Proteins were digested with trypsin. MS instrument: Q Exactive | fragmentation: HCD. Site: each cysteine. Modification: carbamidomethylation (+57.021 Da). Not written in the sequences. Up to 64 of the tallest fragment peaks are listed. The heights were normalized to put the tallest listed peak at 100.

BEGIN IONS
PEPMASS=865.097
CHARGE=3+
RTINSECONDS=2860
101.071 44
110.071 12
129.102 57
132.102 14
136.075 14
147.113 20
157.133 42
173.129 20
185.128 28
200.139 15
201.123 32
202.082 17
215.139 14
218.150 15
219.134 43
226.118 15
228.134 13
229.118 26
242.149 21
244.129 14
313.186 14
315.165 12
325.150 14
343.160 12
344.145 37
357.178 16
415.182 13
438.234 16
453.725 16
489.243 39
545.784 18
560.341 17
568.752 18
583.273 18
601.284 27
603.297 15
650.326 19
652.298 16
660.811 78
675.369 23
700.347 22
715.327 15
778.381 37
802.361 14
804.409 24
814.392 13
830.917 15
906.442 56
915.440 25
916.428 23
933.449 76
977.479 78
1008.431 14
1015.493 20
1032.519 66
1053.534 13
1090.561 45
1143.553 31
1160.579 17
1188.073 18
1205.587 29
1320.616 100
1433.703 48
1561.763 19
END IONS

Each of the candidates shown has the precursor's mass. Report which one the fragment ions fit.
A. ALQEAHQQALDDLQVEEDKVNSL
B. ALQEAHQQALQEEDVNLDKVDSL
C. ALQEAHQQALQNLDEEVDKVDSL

A

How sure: almost certain
Identified fragments:
  101.07 Imm-Q
  110.07 Imm-H
  132.10 y1
  157.13 a2
  185.13 b2
  200.14 QV-CO internal
  201.12 y2-H2O
  202.08 NS internal
  219.13 y2
  228.13 QV internal
  229.12 LD internal
  242.15 LQ internal
  244.13 DK internal
  313.19 b3
  315.17 y3-H2O
  344.15 LDD internal
  357.18 DLQ internal
  415.18 ALDD internal
  453.73 b8(2+)
  489.24 b9(2+)
  545.78 b10(2+)
  560.34 y5
  603.30 b11(2+)
  650.33 b6
  652.30 b12-NH3(2+)
  660.81 b12(2+)
  675.37 y6
  778.38 b7
  804.41 y7
  830.92 b15(2+)
  906.44 b8
  915.44 y8-H2O
  916.43 y8-NH3
  933.45 y8
  977.48 b9
  1015.49 y9-NH3
  1032.52 y9
  1090.56 b10
  1143.55 y10-NH3
  1160.58 y10
  1188.07 b21(2+)
  1205.59 b11
  1320.62 b12
  1433.70 b13
  1561.76 b14